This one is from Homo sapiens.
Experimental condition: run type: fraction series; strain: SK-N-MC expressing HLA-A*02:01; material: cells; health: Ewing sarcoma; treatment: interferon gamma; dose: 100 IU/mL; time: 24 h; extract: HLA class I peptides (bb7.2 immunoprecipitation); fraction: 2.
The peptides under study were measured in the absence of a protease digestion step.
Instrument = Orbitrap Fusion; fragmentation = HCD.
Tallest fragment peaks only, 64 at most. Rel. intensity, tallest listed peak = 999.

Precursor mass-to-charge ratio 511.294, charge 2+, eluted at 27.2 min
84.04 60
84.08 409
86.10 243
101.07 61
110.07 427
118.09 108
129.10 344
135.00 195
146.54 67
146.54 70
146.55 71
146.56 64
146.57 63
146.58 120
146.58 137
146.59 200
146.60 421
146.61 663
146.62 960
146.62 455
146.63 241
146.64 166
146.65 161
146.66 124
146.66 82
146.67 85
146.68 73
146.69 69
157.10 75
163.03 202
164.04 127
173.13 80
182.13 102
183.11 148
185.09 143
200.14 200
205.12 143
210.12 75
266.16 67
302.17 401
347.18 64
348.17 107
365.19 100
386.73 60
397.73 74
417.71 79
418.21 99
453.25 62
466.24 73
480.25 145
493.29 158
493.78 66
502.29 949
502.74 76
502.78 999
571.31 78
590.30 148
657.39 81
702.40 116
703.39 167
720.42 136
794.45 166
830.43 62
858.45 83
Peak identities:
  118.09 y1
  205.12 y2
  302.17 y3
  657.39 y6
  794.45 y7
  397.73 y7++
  365.19 b3
  493.29 b4
  720.42 b6
  210.12 b2-H2O
  347.18 b3-H2O
  348.17 b3-NH3
  590.30 b5-NH3
  702.40 b6-H2O
  703.39 b6-NH3
  101.07 a1
  200.14 a2
  502.29 parent-H2O++
  502.78 parent-NH3++
  157.10 internal-PS-CO
  185.09 internal-PS
  266.16 internal-HK
  84.04 Q-NH3 immonium
  84.08 K-NH3 immonium
  86.10 L/I immonium
  110.07 H immonium
Potential peptides: {"QVHKNIPSV": "99%"}
Chemical formula: C45H76N14O13
Intensity explained: 47%
Bond coverage: 6 of 8
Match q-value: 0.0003
Taxon: Homo sapiens
Precursor neutral mass: 1020.573 Da